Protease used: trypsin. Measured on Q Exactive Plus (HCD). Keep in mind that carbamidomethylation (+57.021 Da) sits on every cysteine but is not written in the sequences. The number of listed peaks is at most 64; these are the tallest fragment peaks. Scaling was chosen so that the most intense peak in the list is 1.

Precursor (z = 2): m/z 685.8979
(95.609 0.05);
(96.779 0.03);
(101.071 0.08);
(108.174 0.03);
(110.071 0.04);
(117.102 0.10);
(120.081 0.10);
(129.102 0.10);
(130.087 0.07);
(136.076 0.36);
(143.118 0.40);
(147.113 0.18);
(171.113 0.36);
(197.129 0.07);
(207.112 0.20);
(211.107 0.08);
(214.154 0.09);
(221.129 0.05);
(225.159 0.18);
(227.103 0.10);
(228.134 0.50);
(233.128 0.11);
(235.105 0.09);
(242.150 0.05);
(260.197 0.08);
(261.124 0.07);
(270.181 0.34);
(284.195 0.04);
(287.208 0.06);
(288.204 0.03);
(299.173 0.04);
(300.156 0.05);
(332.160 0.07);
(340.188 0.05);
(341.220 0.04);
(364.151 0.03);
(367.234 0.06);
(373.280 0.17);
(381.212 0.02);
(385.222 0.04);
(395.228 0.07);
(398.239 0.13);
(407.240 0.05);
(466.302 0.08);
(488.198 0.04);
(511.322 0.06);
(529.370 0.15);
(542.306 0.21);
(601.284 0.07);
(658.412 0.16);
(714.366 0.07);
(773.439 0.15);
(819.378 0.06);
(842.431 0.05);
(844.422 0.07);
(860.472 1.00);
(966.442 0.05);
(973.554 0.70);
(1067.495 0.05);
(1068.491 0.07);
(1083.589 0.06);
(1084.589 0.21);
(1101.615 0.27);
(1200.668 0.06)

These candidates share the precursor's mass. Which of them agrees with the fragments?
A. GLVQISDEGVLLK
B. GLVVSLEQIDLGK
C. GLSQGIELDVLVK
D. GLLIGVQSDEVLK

GLVQISDEGVLLK, option A. Matched b and y fragment ions: 14 for A, 5 for B, 3 for C and 5 for D.

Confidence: 0.99
Annotated peaks: 147.113 is y1, 260.197 is y2, 373.280 is y3, 529.370 is y5, 658.412 is y6, 773.439 is y7, 860.472 is y8, 973.554 is y9, 1101.615 is y10, 171.113 is b2, 270.181 is b3, 398.239 is b4, 511.322 is b5, 842.431 is b8, 129.102 is y1-H2O, 130.087 is y1-NH3, 1084.589 is y10-NH3, 542.306 is y10-H2O++, 381.212 is b4-NH3, 143.118 is a2, 214.154 is internal QI-CO, 228.134 is internal VQ, 242.150 is internal QI, 341.220 is internal LVQ, 101.071 is imm(Q)